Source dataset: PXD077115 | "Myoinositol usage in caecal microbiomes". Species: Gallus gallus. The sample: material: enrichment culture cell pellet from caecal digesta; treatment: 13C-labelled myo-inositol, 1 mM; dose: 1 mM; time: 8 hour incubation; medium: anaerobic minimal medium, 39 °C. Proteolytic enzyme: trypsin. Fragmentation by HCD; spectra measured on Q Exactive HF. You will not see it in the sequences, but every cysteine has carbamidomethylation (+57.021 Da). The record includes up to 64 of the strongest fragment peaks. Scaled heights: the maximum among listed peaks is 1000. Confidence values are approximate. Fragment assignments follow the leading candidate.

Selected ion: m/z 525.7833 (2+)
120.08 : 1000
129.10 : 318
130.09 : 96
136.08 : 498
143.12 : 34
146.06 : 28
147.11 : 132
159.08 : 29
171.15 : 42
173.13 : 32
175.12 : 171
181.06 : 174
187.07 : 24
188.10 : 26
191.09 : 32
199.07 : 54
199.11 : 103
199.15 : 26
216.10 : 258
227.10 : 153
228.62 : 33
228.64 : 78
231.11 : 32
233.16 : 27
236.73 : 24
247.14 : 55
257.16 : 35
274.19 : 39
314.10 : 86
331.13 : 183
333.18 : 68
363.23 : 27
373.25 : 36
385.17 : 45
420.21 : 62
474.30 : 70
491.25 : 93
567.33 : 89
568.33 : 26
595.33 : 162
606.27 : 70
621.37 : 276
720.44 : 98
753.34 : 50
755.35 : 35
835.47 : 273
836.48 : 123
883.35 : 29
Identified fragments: 120.08 -> immonium F, 171.15 -> VV-CO internal, 175.12 -> y1, 188.10 -> a2, 199.07 -> b2-NH3, 199.15 -> VV internal, 216.10 -> b2, 247.14 -> VF internal, 257.16 -> y2-NH3, 274.19 -> y2, 314.10 -> b3-NH3, 331.13 -> b3, 373.25 -> y3, 474.30 -> y4, 621.37 -> y5, 720.44 -> y6, 835.47 -> y7
Suggested sequence: SQDVFTVVR - confident
Calculated mass: 1049.5506 Da
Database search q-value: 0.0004
Residues the ladder does not order: S1-Q2
Probable second peptide in the scan: KVFGYPEFDASGEK, 3+, precursor 525.26. Ions: 147.11 -> y1, 333.18 -> y3, 420.21 -> y4, 491.25 -> y5, 606.27 -> y6, 753.34 -> y7